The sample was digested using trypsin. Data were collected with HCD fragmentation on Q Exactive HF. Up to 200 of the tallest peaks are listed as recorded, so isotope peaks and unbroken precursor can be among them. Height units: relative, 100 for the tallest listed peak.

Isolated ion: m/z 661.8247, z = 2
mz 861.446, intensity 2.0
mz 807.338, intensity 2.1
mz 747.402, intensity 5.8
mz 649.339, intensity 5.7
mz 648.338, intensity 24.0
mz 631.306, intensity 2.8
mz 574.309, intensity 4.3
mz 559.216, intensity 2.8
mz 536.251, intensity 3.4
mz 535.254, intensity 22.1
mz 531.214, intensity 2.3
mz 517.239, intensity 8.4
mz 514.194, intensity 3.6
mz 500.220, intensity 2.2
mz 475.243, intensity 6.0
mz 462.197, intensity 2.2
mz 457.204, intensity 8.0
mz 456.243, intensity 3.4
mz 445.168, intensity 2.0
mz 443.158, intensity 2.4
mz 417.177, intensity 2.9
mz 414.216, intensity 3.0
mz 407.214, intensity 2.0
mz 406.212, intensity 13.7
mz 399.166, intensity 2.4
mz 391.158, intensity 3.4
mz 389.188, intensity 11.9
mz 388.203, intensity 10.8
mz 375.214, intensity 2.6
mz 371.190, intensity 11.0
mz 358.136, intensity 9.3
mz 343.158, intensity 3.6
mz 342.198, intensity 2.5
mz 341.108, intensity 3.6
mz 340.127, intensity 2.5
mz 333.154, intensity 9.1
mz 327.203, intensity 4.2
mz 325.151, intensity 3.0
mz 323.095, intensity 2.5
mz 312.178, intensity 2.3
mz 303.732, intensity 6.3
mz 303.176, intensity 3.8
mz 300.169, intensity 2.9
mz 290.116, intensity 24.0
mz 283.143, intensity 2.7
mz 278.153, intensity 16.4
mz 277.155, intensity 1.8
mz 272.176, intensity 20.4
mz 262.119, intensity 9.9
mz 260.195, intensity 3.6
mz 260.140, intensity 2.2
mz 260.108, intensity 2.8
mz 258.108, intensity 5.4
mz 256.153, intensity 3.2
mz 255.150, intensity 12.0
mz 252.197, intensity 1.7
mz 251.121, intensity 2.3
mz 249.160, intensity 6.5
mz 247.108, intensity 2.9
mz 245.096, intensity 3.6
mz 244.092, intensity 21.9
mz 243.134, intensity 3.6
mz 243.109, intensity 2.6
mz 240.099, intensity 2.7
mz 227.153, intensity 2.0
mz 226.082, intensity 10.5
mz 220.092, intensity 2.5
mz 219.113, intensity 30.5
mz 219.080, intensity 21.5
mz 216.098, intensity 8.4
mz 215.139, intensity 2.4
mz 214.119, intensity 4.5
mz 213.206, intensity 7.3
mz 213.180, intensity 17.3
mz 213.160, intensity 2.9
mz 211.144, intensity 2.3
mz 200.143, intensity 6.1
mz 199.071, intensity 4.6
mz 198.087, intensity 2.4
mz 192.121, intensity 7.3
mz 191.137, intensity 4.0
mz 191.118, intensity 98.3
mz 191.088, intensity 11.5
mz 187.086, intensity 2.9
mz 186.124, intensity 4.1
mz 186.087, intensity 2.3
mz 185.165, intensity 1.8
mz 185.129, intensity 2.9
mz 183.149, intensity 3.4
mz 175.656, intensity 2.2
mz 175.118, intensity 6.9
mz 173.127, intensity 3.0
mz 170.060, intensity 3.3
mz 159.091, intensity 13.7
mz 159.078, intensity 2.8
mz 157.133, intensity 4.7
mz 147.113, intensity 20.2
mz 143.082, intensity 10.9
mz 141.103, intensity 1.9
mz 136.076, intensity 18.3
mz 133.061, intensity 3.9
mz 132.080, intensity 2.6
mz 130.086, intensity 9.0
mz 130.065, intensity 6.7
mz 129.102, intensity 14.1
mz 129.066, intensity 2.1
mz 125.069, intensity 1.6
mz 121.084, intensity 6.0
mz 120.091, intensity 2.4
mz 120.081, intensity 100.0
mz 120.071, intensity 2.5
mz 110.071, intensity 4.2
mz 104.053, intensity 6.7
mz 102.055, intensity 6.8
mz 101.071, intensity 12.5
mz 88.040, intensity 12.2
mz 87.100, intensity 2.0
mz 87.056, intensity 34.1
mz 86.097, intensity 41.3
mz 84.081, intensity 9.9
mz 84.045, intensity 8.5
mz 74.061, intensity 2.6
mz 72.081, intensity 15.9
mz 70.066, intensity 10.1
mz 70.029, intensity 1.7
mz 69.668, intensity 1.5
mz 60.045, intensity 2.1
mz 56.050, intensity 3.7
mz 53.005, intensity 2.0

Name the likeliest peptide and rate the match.
AFNENVIEQMK, secure, 99%

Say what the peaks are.
120.081 immonium F, 191.118 a2, 86.097 immonium L/I, 87.056 immonium N, 219.113 b2, 648.338 y5, 535.254 y4, 244.092 int NE, 147.113 y1, 278.153 y2, 72.081 immonium V, 129.102 y1-H2O, 406.212 y3, 101.071 immonium Q, 389.188 y3-NH3, 371.190 int IEQ, 388.203 y3-H2O, 226.082 int NE-H2O, 262.119 int FN, 84.081 immonium K-NH3, 358.136 int NEN, 333.154 b3, 130.086 y1-NH3, 84.045 immonium E-H2O, 216.098 int NE-CO, 517.239 y4-H2O, 457.204 int NENV, 192.121 a2 isotope, 102.055 immonium E, 104.053 immonium M, 121.084 immonium F isotope, 747.402 y6, 649.339 y5 isotope, 258.108 int EQ, 214.119 int NV, 327.203 int NVI, 186.124 int NV-CO, 243.134 int IE, 245.096 int NE isotope, 343.158 int ENV, 456.243 int ENVI, 391.158 int FNE, 325.151 int ENV-H2O, 213.160 int VI, 559.216 b5-NH3, 260.108 int QM, 631.306 y5-NH3, 240.099 int EQ-H2O, 340.127 int NEN-H2O, 215.139 int IE-CO, 462.197 b4, 407.214 y3 isotope, 445.168 b4-NH3, 87.100 immonium L/I isotope, 861.446 y7, 185.165 int VI-CO

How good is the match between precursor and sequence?
We calculate m/z 661.8241, so the error is +0.9 ppm.